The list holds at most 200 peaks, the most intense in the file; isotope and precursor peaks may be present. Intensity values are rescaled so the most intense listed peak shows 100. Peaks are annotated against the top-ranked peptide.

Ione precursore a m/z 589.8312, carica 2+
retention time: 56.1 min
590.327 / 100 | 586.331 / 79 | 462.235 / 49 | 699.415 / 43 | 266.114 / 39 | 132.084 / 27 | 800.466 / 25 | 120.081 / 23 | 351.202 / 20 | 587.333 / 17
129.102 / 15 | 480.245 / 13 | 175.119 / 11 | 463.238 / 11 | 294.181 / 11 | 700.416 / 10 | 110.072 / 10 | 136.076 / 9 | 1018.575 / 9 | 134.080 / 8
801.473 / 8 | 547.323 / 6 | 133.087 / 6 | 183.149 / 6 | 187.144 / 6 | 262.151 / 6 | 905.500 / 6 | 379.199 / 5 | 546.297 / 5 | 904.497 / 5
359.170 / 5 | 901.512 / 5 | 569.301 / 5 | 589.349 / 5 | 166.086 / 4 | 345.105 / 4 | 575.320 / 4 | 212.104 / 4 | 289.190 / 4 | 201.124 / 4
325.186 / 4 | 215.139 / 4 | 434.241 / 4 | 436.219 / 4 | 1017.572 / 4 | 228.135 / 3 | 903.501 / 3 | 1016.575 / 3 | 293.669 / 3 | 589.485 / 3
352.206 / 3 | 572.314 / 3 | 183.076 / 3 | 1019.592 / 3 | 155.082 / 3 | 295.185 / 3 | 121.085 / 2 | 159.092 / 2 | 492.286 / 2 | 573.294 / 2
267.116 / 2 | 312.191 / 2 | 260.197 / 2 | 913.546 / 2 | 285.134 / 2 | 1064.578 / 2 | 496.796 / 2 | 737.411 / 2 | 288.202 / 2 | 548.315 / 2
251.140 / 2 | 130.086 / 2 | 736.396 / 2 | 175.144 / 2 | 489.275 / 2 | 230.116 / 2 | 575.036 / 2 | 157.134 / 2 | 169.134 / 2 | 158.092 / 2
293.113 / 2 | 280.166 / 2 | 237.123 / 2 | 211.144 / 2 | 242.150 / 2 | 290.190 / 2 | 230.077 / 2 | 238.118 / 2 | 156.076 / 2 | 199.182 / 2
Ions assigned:
mz,ion
175.119,y1 +R
262.151,y2 +S
489.275,y4 +NL
586.331,y5 +P
293.669,y5^2+
699.415,y6 +L
800.466,y7 +T
913.546,y8 +L
266.114,b3 +(pyro)-QGP
379.199,b4 +L
480.245,b5 +T
158.092,y1-17
569.301,y5-17
496.796,y9-18^2+
462.235,b5-18
575.320,b6-18
238.118,a3
351.202,a4
155.082,internal GP
183.149,internal PL-28
187.144,internal LT-28
201.124,internal LS
211.144,internal PL
212.104,internal PN
215.139,internal LT
228.135,internal NL
294.181,internal PLT-18
312.191,internal PLT
325.186,internal LPN
267.116,b3 iso1
295.185,internal PLT-18 iso1
352.206,a4 iso1
463.238,b5-18 iso1
587.333,y5 iso1
700.416,y6 iso1
801.473,y7 iso1
Match: (pyro)-QGPLTLPNLSR
How sure: 99%
Runners-up: none close
Chemical formula: C52H87N15O16
Monoisotopic mass: 1177.6455 Da
Precursor error: +2.0 ppm
Matched intensity: 55%
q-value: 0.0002
Order not shown by the fragments: Q1-P3, N8-L9

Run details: Peptides were produced with trypsin as the protease. Run on Q Exactive, fragmented with HCD.